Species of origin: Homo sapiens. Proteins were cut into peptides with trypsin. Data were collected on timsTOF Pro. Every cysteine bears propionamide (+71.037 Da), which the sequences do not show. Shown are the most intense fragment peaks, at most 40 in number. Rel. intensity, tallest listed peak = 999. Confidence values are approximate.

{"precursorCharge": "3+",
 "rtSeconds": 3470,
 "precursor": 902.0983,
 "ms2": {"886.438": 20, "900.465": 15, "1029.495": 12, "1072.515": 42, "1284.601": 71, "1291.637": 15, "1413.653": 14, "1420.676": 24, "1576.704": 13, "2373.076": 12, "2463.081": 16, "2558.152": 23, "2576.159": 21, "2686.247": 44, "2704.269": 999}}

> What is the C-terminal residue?
K (lysine).

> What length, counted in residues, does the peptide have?
22 residues long.

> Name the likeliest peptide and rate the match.
KLNECLQEVYEPDWPGRDEANK
Chance of being right: 0.99
Competing matches: n/a

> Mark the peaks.
2704.269 prec
1284.601 y11
1072.515 y9
1420.676 b11
2558.152 b21
2576.159 y21
886.438 y8
2463.081 y20
1291.637 b10
900.465 b7
1413.653 y12
1576.704 y13
2373.076 b19
1029.495 b8

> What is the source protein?
Myc box-dependent-interacting protein 1 (BIN1, O00499), residues 81 to 102.

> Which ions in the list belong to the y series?
y8, y9, y11, y12, y13, y20 and y21.

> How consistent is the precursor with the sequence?
m/z (calc) = 902.0939; error = +4.9 ppm.